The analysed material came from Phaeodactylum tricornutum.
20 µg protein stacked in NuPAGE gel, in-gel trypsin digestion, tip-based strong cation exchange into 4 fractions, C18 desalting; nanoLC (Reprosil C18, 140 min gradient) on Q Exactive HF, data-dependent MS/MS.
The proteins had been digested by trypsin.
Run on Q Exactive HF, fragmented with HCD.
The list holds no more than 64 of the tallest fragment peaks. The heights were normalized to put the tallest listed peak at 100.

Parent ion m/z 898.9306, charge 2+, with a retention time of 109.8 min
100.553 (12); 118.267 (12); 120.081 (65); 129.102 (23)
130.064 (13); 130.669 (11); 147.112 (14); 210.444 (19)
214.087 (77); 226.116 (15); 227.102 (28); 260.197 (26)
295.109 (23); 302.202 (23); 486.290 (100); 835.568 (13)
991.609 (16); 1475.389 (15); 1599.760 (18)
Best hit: FM[Oxidation]SWWEDTLVPEIK [90%]
Mods: oxidation on M2 | Molecular formula: C85H121N17O24S | Precursor mass error: -1.4 ppm | Explained intensity: 53% | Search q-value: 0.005 | Protein: Phosphoglycerate mutase (PGAM_4, B7GEI2) | Location: 210-223 | Neutral mass: 1795.847 Da
Ions assigned: {"120.081": "imm. F", "129.102": "y1-H2O", "147.112": "y1", "227.102": "internal-PE", "260.197": "y2", "295.109": "b2", "486.290": "y4"}